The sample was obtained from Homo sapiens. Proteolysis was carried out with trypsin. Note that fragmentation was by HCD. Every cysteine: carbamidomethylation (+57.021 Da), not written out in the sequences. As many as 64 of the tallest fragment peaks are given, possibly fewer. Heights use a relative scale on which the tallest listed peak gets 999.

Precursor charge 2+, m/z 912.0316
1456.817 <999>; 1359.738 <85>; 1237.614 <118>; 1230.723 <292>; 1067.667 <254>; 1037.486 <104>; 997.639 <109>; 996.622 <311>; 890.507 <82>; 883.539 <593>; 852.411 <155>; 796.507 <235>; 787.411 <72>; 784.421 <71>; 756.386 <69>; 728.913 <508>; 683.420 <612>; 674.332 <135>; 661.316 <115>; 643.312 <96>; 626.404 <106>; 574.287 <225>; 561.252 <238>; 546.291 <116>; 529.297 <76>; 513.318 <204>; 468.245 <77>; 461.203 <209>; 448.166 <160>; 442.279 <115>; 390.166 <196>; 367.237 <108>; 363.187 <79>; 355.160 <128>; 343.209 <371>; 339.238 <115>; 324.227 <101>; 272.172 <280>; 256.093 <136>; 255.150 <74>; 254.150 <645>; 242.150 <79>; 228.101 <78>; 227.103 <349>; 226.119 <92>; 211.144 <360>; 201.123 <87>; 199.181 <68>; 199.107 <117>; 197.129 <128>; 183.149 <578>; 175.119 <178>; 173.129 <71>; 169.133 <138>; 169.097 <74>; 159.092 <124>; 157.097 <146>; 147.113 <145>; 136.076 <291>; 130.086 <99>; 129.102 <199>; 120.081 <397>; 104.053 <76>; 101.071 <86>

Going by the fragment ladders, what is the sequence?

The 2+ precursor ion, m/z 912.0316, has neutral mass 1822.049 Da.

Reading from the C-terminal end, the y series starts at water plus a proton (19.018):
y1 175.119: +156.101 = R
y2 272.172: +97.053 = P
y3 343.209: +71.037 = A
y4 442.279: +99.070 = V
y5 513.318: +71.039 = A
y6 626.404: +113.086 = L/I
y7 683.420: +57.016 = G
y8 796.507: +113.087 = L/I
y9 883.539: +87.032 = S
y10 996.622: +113.083 = L/I
y11 1067.667: +71.045 = A
y12 1230.723: +163.056 = Y
y14 1456.817: +226.094 = a gap that could be E + P
Remaining mass between the last y ion and MH+: 366.24 = a gap of unknown composition

From a start of one proton (1.007), the b ions read from the N-terminal end:
b? 157.097: +156.090 = a gap that could be R, or G + V
b? 254.150: +97.053 = P
b? 367.237: +113.087 = L/I
b? 756.386: +389.149 = a gap of unknown composition

These steps get as far as [156.090 Da]PL[226.094 Da]YALSLGLAVAPR, leaving the gaps open. Any L could be I.

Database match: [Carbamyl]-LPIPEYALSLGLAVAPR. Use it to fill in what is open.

156.090: [Carbamyl]-L, 156.090 by calculation
226.094: PE, 226.095 by calculation
Peptide mass: 1822.035 Da (calculated).

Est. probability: 0.99
What each peak is: 129.102 a1 | 136.076 immonium Y | 157.097 b1 | 169.097 internal AP | 173.129 internal LS-CO | 175.119 y1 | 183.149 internal PI-CO | 199.107 internal PE-CO | 201.123 internal LS | 211.144 internal PI | 227.103 internal PE | 242.150 internal GLA | 254.150 b2 | 272.172 y2 | 339.238 a3 | 343.209 y3 | 367.237 b3 | 390.166 internal PEY | 442.279 y4 | 461.203 internal PEYA | 513.318 y5 | 574.287 internal PEYAL | 626.404 y6 | 661.316 internal PEYALS | 683.420 y7 | 728.913 y14 2+ | 756.386 b6 | 796.507 y8 | 883.539 y9 | 996.622 y10 | 1067.667 y11 | 1230.723 y12 | 1456.817 y14